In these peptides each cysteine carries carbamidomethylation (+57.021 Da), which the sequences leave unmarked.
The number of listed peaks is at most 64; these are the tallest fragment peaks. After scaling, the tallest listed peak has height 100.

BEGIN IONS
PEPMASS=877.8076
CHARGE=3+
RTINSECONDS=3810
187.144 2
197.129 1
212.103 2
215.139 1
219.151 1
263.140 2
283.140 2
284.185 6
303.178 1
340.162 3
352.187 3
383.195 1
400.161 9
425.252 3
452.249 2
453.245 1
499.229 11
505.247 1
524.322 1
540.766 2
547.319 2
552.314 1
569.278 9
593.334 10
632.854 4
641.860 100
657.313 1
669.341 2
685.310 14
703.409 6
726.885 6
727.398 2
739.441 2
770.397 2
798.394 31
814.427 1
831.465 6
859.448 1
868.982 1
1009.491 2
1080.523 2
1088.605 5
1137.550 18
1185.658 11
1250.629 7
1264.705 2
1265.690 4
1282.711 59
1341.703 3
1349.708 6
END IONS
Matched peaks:
547.319 → y5
703.409 → y7
831.465 → y8
1088.605 → y11
1185.658 → y12
593.334 → y12++
1282.711 → y13
641.860 → y13++
868.982 → y19++
400.161 → b3
499.229 → b4
685.310 → b5
798.394 → b6
1009.491 → b9
505.247 → b9++
1080.523 → b10
540.766 → b10++
1137.550 → b11
569.278 → b11++
1250.629 → b12
1349.708 → b13
1264.705 → y13-H2O
1265.690 → y13-NH3
632.854 → y13-H2O++
657.313 → a5
770.397 → a6
187.144 → internal TL-CO
197.129 → internal VP
212.103 → internal PGG
215.139 → internal TL
283.140 → internal PGGA
340.162 → internal PGGAG
452.249 → internal PPGTV
453.245 → internal PGGAGL
Interpretation: DFHVWLPGGAGLVPPGTVQGVTLTGR [99%]
PTMs: none; Formula: C121H187N33O33; Mass error: +1.5 ppm; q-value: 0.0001; Protein's organism: Myxococcus xanthus; Neutral mass: 2630.401 Da

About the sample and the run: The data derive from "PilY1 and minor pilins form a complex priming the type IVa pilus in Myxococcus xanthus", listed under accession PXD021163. Source species: Myxococcus xanthus DK 1622. Sample details: strain: DK1622 derivative. Digested with trypsin. MS/MS acquired on Q Exactive.